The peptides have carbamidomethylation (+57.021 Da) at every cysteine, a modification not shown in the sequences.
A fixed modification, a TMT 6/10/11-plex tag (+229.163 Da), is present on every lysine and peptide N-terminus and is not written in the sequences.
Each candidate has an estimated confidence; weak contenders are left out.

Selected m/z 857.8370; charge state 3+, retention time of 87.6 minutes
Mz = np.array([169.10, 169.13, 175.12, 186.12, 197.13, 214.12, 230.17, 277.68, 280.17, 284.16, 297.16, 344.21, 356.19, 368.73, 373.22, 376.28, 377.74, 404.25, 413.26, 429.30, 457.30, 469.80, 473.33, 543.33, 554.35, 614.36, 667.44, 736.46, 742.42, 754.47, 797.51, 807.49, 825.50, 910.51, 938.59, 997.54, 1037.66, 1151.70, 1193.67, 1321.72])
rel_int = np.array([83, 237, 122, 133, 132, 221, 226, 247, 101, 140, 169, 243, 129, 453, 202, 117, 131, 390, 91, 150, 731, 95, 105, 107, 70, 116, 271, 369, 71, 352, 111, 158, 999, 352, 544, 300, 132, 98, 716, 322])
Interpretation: NLPISALVNVGAPVSPAQAGLPTR [0.99]
Modifications: only the fixed ones
Chemical formula: C112[13C]4H196N31[15N]O33
Calculated mass: 2570.4747 Da
Error: +5.6 ppm
Backbone bonds with an ion: 18 of 23
Source protein: Nascent polypeptide-associated complex subunit alpha, muscle-specific form (Naca, P70670)
Measured neutral mass: 2570.489 Da
Order not fixed by the main ion series: G11-A12, P13-V14, P16-A17, G20-L21, P22-T23
Peak assignments: internal-AP at 169.10, internal-PV-CO at 169.13, y1 at 175.12, internal-VN-CO at 186.12, internal-PV at 197.13, internal-VN at 214.12, intact tag at 230.17, internal-PVS at 284.16, internal-PAQ at 297.16, b1 at 344.21, y3-NH3 at 356.19, y3 at 373.22, a2 at 429.30, b2 at 457.30, y5 at 543.33, b3 at 554.35, y6 at 614.36, b4 at 667.44, b5-H2O at 736.46, y7 at 742.42, b5 at 754.47, a6 at 797.51, b6-H2O at 807.49, b6 at 825.50, y9 at 910.51, b7 at 938.59, y10 at 997.54, b8 at 1037.66, b9 at 1151.70, y12 at 1193.67, y14 at 1321.72

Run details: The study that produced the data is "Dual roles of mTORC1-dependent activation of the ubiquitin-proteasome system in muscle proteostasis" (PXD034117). The sample originates from Mus musculus. Sample details: material: skeletal muscle. Protein cleavage by trypsin. These spectra were measured on Q Exactive HF.